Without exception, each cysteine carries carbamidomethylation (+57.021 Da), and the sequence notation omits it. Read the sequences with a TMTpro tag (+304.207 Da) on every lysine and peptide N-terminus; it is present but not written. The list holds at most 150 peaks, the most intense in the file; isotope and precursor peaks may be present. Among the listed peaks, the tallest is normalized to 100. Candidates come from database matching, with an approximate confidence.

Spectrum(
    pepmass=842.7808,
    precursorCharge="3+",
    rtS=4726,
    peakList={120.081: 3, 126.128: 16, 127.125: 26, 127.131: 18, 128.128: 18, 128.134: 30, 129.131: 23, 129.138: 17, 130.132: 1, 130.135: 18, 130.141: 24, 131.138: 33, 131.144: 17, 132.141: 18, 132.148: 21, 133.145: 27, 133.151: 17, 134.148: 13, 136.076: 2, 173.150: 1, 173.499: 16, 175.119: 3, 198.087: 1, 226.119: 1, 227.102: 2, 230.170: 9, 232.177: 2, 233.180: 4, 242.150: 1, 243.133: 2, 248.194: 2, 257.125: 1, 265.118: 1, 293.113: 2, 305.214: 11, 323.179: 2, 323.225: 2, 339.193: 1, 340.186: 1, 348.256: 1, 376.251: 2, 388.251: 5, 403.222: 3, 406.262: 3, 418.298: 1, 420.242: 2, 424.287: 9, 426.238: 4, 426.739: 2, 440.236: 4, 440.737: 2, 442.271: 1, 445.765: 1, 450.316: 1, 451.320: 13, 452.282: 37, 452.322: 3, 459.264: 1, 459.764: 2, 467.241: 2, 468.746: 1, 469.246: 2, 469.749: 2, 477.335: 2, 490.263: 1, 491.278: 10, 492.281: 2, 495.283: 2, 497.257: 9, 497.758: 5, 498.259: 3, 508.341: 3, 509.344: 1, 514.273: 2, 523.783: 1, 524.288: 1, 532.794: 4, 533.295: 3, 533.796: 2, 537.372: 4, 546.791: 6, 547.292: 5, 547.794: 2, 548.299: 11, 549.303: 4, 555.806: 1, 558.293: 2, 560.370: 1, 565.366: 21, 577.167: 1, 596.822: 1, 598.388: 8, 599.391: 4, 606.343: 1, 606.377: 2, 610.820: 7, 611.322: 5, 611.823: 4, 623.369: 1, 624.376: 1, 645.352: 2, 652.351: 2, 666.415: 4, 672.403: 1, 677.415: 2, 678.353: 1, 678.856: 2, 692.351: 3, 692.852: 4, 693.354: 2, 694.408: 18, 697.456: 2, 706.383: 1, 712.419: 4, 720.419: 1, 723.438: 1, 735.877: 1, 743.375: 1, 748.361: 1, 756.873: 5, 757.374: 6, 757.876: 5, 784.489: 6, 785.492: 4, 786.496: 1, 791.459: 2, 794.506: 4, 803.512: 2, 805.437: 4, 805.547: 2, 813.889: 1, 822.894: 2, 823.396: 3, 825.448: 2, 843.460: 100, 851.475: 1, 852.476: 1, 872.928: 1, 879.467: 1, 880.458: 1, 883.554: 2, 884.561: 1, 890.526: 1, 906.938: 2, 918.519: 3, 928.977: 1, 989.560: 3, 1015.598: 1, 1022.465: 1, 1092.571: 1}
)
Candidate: ADGPPHGGVQYEMVSVFK - 99%
PTMs: only the fixed ones
Calculated mass: 2525.3234 Da
Precursor error: -1.1 ppm
Explained intensity: 58%
Bond coverage: 16 of 17
Protein: Plexin-A2 (Plxna2, D3ZWP6)
Neutral mass: 2525.321 Da
Annotated peaks: 131.138: reporter; 128.134: reporter; 133.145: reporter; 127.125: reporter; 130.141: reporter; 129.131: reporter; 132.148: reporter; 128.128: reporter; 130.135: reporter; 127.131: reporter; 132.141: reporter; 129.138: reporter; 131.144: reporter; 133.151: reporter; 126.128: reporter; 134.148: reporter; 451.320: y1; 548.299: b3; 305.214: whole tag; 491.278: b2; 497.257: b8^2+; 598.388: y2; 610.820: b10^2+; 784.489: y4; 757.374: b12^2+ iso1; 546.791: b9^2+; 611.322: b10^2+ iso1; 756.873: b12^2+; 757.876: b12^2+ iso2; 497.758: b8^2+ iso1; 547.292: b9^2+ iso1; 549.303: b3 iso1; 611.823: b10^2+ iso2; 599.391: y2 iso1; 440.236: b6^2+; 785.492: y4 iso1; 692.852: b11^2+ iso1; 498.259: b8^2+ iso2; 452.322: y1 iso1; 120.081: imm. F; 692.351: b11^2+; 136.076: imm. Y; 492.281: b2 iso1; 906.938: b15-17^2+; 645.352: b4; 693.354: b11^2+ iso2; 376.251: b1; 440.737: b6^2+ iso1; 547.794: b9^2+ iso2; 697.456: y3; 883.554: y5; 879.467: b6; 468.746: b7^2+; 1092.571: b9; 786.496: y4 iso2; 130.132: reporter; 348.256: a1; 748.361: b12-17^2+; 884.561: y5 iso1

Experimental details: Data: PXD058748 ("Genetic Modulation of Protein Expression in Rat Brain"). In terms of species, the sample is from Rattus norvegicus. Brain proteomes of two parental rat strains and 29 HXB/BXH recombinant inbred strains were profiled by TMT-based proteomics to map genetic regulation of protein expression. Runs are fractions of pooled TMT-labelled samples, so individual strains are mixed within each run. Conditions of this sample: material: whole brain. Protein digestion was performed with trypsin. The instrument was Orbitrap Fusion, and the fragmentation method was HCD.